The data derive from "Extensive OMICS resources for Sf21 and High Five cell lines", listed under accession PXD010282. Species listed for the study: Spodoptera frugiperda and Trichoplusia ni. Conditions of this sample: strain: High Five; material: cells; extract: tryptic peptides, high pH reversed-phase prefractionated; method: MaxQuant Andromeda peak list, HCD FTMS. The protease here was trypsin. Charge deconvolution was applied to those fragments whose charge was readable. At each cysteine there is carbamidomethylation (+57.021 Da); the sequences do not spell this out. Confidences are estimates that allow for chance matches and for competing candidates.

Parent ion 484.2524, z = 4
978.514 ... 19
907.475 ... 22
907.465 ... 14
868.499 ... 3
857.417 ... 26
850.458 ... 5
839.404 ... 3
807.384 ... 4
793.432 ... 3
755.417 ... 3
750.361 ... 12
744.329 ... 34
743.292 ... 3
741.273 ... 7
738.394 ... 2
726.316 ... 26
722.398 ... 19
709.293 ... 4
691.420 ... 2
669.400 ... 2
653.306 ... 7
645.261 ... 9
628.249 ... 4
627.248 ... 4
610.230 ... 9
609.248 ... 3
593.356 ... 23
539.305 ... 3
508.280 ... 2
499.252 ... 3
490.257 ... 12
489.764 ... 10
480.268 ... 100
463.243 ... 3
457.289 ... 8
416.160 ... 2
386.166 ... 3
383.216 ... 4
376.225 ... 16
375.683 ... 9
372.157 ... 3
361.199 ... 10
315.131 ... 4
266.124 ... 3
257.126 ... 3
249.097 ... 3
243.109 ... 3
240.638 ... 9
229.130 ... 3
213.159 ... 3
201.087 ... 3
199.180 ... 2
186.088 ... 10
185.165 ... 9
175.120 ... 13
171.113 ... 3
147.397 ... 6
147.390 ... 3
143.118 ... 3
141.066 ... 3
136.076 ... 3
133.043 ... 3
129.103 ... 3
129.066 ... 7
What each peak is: 175.120 (y1+) | 383.216 (y3+) | 480.268 (y4+) | 240.638 (y4++) | 593.356 (y5+) | 722.398 (y6+) | 793.432 (y7+) | 850.458 (y8+) | 907.475 (y9+) | 978.514 (y10+) | 489.764 (y10++) | 266.124 (b2+) | 645.261 (b5+) | 744.329 (b6+) | 857.417 (b7+) | 463.243 (y4-NH3+) | 249.097 (b2-NH3+) | 627.248 (b5-H2O+) | 628.249 (b5-NH3+) | 726.316 (b6-H2O+) | 839.404 (b7-H2O+) | 129.066 (int AG) | 143.118 (int VA-CO) | 171.113 (int VA) | 185.165 (int VL-CO) | 186.088 (int AGG) | 201.087 (int AE) | 213.159 (int VL) | 257.126 (int AGGA) | 315.131 (int GGAE) | 416.160 (int HYD) | 136.076 (immonium Y)
Likeliest peptide: QHYDTVLVAGGAELPAHR (prob. 99%)
Mods: none
Molecular formula: C85H132N26O26
Precursor mass error: -0.1 ppm
Matched intensity: 70%
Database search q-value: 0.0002
Protein match: Kelch-like protein diablo (LOC113493712, A0A7E5VGR5)
Residues whose order the peaks leave open: Q1-H2, Y3-T5, A16-H17